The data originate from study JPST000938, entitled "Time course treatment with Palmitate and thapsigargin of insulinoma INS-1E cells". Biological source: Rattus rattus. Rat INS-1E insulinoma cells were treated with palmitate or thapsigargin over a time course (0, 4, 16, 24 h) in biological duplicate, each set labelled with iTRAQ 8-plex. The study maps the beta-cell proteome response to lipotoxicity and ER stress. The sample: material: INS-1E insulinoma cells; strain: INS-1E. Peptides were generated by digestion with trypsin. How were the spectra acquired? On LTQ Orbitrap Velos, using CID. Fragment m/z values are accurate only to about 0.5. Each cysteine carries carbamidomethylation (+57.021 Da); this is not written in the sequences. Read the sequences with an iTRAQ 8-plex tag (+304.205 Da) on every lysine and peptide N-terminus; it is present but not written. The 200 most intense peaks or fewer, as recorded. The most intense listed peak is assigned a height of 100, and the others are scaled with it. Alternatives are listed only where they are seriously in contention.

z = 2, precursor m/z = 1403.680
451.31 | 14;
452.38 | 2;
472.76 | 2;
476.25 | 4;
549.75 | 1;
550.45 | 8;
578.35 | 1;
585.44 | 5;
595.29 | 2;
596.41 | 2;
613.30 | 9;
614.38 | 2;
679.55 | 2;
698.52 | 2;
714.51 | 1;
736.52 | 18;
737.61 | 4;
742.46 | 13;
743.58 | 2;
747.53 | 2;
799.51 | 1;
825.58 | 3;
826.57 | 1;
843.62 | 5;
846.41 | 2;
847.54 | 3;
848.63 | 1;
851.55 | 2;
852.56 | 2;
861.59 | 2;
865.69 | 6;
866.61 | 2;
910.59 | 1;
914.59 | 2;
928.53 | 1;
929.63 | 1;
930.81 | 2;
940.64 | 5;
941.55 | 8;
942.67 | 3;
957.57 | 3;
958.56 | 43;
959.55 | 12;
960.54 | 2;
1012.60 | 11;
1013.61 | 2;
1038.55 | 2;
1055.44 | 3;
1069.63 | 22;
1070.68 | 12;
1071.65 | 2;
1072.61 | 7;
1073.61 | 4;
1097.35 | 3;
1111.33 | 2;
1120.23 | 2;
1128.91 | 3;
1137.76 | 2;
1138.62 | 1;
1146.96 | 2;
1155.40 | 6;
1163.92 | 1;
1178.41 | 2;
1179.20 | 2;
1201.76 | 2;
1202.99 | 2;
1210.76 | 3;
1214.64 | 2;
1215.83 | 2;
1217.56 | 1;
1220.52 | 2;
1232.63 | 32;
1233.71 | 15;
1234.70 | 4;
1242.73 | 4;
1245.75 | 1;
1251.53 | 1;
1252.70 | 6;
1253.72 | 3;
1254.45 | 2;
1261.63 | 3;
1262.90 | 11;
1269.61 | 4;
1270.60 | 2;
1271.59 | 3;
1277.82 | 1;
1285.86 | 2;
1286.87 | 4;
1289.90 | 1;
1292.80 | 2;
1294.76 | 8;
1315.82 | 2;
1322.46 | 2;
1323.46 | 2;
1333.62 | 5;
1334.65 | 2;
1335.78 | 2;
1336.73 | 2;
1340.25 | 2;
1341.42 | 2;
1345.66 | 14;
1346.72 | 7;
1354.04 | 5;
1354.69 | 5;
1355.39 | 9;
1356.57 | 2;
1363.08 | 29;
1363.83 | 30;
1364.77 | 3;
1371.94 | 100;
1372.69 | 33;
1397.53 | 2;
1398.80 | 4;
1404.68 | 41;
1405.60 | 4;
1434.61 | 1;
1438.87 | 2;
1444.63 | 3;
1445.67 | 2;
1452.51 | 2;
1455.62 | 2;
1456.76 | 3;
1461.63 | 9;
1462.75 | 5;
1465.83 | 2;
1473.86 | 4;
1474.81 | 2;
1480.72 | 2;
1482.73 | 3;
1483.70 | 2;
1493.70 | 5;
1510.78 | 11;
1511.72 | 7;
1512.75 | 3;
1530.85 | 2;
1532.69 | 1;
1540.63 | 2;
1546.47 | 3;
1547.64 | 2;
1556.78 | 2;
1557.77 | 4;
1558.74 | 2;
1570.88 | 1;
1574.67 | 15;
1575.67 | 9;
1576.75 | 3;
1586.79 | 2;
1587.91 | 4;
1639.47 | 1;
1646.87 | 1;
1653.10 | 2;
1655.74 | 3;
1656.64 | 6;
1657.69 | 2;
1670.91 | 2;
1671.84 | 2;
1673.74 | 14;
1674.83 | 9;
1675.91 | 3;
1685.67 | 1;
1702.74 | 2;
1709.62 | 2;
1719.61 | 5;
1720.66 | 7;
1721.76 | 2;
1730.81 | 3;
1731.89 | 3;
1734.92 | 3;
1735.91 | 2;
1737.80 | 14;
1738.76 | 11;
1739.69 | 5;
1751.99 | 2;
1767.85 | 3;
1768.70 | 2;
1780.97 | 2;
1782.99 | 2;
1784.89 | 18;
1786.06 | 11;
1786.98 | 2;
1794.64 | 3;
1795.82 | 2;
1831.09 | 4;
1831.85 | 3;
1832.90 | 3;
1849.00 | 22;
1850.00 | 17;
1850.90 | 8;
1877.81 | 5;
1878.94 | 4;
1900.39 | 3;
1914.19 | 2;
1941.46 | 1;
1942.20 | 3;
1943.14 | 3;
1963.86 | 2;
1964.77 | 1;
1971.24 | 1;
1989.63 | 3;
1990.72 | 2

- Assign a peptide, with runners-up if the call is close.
  GNHETDNM(+15.99)NQIYGFEGEVK [99%]

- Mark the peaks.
  958.56  b6+
1232.63  y8+
1069.63  y7+
1849.00  y13+
736.52  y4+
1850.00  y13+ iso1
1574.67  b11+
1233.71  y8+ iso1
1345.66  y9+
1737.80  b12+
451.31  y1+
742.46  b4+
1070.68  y7+ iso1
959.55  b6+ iso1
1738.76  b12+ iso1
1012.60  y6+
1461.63  b10+
613.30  b3+
1575.67  b11+ iso1
550.45  y2+
941.55  b6-NH3+
1072.61  b7+
1346.72  y9+ iso1
585.44  a3+
1462.75  b10+ iso1
1333.62  b9+
1587.91  y11+
1073.61  b7+ iso1
1473.86  y10+
1557.77  b11-NH3+
476.25  b2+
1444.63  b10-NH3+
1055.44  b7-NH3+
1456.76  y10-NH3+
942.67  b6-NH3+ iso1
847.54  y5-H2O+
1734.92  y12+
1013.61  y6+ iso1
679.55  y3+
1735.91  y12+ iso1
1474.81  y10+ iso1
1556.78  b11-H2O+
743.58  b4+ iso1
1334.65  b9+ iso1
1445.67  b10-NH3+ iso1
1558.74  b11-NH3+ iso1
614.38  b3+ iso1
452.38  y1+ iso1
848.63  y5-H2O+ iso1